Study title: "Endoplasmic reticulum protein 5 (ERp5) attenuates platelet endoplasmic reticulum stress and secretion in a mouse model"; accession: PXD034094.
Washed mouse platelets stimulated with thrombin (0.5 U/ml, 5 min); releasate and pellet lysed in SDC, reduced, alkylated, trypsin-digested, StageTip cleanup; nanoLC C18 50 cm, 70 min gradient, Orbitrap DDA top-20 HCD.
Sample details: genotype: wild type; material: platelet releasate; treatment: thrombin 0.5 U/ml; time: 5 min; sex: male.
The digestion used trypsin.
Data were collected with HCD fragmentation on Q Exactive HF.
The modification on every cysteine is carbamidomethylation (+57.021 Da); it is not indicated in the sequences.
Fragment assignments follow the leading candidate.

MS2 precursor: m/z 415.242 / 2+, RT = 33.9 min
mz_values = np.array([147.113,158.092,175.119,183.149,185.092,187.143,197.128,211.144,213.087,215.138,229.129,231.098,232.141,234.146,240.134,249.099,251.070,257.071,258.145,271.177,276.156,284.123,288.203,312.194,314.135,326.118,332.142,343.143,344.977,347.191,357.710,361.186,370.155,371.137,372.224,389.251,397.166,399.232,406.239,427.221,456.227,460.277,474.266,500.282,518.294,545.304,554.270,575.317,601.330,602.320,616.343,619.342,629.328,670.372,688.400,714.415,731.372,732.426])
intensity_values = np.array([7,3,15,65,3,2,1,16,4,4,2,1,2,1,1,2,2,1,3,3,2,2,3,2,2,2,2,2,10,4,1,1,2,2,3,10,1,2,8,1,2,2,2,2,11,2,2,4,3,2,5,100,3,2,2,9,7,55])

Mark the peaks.
175.119 = y1; 288.203 = y2; 389.251 = y3; 518.294 = y4; 619.342 = y5; 732.426 = y6; 211.144 = b2; 312.194 = b3; 158.092 = y1-NH3; 271.177 = y2-NH3; 372.224 = y3-NH3; 500.282 = y4-H2O; 601.330 = y5-H2O; 602.320 = y5-NH3; 714.415 = y6-H2O; 357.710 = y6-H2O^2; 183.149 = a2; 406.239 = precursor-H2O^2; 187.143 = int LT-CO; 197.128 = int LT-H2O; 213.087 = int TE-H2O; 215.138 = int LT; 231.098 = int TE

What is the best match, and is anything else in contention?
1. PLTETIR 99%

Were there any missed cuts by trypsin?
None present.